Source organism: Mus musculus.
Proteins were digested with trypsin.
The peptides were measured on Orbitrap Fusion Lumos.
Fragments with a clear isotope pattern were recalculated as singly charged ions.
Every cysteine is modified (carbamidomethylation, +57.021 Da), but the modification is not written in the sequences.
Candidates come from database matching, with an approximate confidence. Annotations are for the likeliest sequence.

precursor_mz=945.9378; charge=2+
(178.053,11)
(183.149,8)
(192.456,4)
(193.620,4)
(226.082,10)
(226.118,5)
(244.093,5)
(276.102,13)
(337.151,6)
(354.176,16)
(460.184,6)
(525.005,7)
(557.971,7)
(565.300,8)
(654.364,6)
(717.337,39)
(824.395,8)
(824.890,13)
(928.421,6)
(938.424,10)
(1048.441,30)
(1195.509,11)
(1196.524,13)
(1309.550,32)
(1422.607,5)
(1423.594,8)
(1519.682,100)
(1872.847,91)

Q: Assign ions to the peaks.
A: 226.08 = b2-H2O, 244.09 = b2, 276.10 = y2, 354.18 = b3-H2O, 460.18 = y4, 565.30 = b5-NH3, 717.34 = y6, 824.40 = y14++, 824.89 = y14++ isotope, 1048.44 = y9, 1195.51 = y10, 1309.55 = y11, 1519.68 = y13

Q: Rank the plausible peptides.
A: QDKPINFSEDTRPSPC, probability 99%

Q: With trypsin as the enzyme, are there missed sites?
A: No site was missed.

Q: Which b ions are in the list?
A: b2.

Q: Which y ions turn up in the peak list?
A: y2, y4, y6, y9, y10, y11, y13 and y14.